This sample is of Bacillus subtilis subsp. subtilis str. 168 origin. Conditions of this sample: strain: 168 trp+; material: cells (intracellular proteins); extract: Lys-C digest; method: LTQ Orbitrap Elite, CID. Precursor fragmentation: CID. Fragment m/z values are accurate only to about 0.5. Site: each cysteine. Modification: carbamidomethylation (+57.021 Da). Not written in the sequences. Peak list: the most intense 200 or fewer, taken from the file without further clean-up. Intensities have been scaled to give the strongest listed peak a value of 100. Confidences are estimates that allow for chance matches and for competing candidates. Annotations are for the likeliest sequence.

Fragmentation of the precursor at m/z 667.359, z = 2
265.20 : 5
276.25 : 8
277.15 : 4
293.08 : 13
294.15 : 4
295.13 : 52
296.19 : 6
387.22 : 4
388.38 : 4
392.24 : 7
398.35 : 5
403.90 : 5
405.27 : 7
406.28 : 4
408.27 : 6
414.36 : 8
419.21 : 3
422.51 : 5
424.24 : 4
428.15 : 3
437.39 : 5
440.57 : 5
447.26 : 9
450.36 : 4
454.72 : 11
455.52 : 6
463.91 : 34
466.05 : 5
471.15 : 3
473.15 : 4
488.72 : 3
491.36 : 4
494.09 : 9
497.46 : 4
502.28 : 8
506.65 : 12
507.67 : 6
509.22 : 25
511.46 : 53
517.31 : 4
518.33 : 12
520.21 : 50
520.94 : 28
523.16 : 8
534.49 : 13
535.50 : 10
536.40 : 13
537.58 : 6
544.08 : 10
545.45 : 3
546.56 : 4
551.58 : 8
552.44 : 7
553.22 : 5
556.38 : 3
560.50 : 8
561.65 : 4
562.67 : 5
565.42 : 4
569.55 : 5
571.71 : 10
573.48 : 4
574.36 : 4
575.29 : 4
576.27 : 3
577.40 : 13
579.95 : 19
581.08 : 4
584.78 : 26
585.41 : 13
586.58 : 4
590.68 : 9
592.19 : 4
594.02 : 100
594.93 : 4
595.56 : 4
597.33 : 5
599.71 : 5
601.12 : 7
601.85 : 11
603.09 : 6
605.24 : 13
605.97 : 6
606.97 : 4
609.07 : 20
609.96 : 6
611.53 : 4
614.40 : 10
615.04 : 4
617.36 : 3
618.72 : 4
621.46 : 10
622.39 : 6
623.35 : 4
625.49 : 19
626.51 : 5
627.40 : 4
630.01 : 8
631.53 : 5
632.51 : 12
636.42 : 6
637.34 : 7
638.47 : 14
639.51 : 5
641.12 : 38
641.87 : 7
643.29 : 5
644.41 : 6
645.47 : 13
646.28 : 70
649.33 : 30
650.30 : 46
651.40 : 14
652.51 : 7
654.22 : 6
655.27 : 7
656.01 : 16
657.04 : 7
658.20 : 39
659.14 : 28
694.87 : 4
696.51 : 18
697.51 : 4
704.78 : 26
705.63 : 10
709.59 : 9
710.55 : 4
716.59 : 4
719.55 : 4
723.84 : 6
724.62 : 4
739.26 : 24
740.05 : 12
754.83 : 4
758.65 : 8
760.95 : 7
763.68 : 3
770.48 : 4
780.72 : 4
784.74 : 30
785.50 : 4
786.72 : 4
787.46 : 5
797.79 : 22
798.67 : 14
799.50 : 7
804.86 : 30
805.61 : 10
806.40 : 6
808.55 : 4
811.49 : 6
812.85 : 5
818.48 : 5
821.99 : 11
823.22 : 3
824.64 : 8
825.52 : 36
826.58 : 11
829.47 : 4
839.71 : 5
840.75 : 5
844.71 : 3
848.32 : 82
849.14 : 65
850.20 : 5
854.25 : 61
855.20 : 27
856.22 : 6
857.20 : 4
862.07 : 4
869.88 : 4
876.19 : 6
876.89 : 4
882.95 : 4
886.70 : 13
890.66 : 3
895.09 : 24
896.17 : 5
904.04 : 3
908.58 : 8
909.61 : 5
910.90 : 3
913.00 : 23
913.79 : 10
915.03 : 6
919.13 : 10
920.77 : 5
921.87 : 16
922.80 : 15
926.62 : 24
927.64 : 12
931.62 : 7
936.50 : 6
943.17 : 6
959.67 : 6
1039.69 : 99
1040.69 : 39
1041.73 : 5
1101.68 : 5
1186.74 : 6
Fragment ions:
y2: 295.13
b4: 398.35
y3: 408.27
b9^2+: 463.91
y4: 509.22
b11^2+: 594.02
b6: 625.49
b6 isotope: 626.51
y5: 638.47
y5 isotope: 639.51
parent-H2O^2+: 658.20
b7: 696.51
b7 isotope: 697.51
b8: 825.52
b8 isotope: 826.58
b9-H2O: 908.58
b9: 926.62
b9 isotope: 927.64
y8: 936.50
b10: 1039.69
b10 isotope: 1040.69
b11: 1186.74
Interpretation: AAVRNIAETLFE (confidence 99%)
Chemical formula: C59H96N16O19 | Monoisotopic mass: 1332.7038 Da | Bond coverage: 7 of 11 | Protein match: Uncharacterized protein YojN (yojN, O31850) | Precursor neutral mass: 1332.703 Da